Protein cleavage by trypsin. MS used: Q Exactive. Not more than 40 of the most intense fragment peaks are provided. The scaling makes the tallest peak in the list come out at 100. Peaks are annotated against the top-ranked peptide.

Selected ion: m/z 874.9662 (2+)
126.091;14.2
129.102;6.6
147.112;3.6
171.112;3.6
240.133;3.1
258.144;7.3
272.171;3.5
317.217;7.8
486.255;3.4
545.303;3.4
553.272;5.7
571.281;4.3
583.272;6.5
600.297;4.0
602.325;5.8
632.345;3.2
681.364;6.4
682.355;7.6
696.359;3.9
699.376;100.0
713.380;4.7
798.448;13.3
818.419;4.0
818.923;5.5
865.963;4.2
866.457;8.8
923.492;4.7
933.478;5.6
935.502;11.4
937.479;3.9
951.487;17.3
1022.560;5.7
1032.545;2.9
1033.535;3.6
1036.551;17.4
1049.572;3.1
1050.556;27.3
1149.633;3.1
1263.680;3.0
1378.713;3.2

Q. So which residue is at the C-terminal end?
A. K = lysine.

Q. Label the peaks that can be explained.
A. 147.112 y_1 +K, 317.217 y_2 +K[Acetyl], 545.303 y_5 +GGN, 602.325 y_6 +G, 699.376 y_7 +P, 798.448 y_8 +V, 935.502 y_9 +H, 1036.551 y_10 +T, 1149.633 y_11 +I, 1263.680 y_12 +N, 632.345 y_12++, 1378.713 y_13 +D, 818.419 y_16++ +GSL, 171.112 b_2 +IG, 258.144 b_3 +S, 486.255 b_5 +LD, 600.297 b_6 +N, 713.380 b_7 +I, 951.487 b_9 +TH, 1050.556 b_10 +V, 129.102 y_1-H2O, 682.355 y_7-NH3, 240.133 b_3-H2O, 583.272 b_6-NH3, 696.359 b_7-NH3, 933.478 b_9-H2O, 1032.545 b_10-H2O, 1033.535 b_10-NH3, 923.492 a_9, 1022.560 a_10, 865.963 precursor-H2O++, 866.457 precursor-NH3++, 553.272 internal-PGGGNK[Acetyl], 126.091 Imm-K(ac)-NH3, 818.923 y_16++ isotope

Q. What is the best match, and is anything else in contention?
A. IGSLDNITHVPGGGNK[Acetyl]K (probable)

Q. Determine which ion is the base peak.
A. Peak at m/z 699.376, assigned y_7: the last 7 residues (PGGGNKK), charge 1+.

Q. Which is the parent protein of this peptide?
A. Microtubule-associated protein tau (MAPT, P10636), residues 671 to 687.